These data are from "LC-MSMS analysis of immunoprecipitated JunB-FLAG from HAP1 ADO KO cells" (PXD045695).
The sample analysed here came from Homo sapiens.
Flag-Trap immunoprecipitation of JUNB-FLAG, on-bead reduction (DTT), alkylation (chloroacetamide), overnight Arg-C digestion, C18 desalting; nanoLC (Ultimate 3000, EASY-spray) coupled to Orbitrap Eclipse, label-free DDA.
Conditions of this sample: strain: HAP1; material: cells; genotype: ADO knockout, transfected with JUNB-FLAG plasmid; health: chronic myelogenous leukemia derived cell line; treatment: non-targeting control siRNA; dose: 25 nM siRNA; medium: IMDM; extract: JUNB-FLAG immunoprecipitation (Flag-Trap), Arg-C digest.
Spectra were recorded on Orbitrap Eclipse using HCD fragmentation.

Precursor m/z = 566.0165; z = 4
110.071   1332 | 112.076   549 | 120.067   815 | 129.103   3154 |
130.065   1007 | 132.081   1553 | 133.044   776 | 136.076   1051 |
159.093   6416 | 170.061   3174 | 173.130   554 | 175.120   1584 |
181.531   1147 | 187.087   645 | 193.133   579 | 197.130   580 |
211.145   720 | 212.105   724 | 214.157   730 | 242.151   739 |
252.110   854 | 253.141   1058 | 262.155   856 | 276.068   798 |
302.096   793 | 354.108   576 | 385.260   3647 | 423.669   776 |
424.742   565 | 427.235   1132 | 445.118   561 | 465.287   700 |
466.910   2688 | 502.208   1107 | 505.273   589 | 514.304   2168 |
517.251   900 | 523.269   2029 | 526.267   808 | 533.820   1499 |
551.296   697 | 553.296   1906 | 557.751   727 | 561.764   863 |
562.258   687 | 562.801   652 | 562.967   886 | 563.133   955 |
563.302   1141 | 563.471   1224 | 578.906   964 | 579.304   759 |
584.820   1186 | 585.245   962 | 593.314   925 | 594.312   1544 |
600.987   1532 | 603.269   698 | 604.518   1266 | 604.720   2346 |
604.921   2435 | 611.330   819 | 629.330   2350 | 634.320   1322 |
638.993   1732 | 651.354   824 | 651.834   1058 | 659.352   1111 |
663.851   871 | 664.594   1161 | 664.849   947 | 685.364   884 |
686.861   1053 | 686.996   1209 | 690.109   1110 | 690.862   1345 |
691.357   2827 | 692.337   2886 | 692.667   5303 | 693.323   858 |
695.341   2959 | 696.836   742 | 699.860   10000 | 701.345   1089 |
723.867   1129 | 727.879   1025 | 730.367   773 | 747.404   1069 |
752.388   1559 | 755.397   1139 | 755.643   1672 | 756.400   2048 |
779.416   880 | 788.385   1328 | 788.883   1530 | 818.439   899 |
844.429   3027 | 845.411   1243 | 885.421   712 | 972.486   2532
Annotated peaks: 175.12 [y1], 385.26 [y3], 193.13 [y3^2], 514.30 [y4], 629.33 [y5], 844.43 [y7], 972.49 [y8], 594.31 [y10^2], 699.86 [y12^2], 466.91 [y12^3], 756.40 [y13^2], 638.99 [y16^3], 692.34 [y17^3], 611.33 [y5-H2O], 690.86 [y12-H2O^2], 691.36 [y12-NH3^2], 747.40 [y13-H2O^2], 423.67 [b6-NH3^2], 561.76 [p-NH3^4], 427.24 [int(PNSK)], 517.25 [int(DC(cam)KL)], 133.04 [imm(C(cam))], 159.09 [imm(W)], 692.67 [y17^3 13C]
Candidate peptides:
1. WC(cam)DC(cam)KLPNSKQSQDEPLR - secure
Molecular formula: C94H149N29O32S2
Theoretical neutral mass: 2260.0365 Da
Matched intensity: 41%
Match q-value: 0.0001
From protein: TAR DNA-binding protein 43 (TARDBP, Q13148)
Residues: 172-189
Taxon: Homo sapiens
Observed mass: 2260.037 Da
Order not fixed by the main ion series: D3-K5, P7-N8, S9-K10, S12-Q13, P16-L17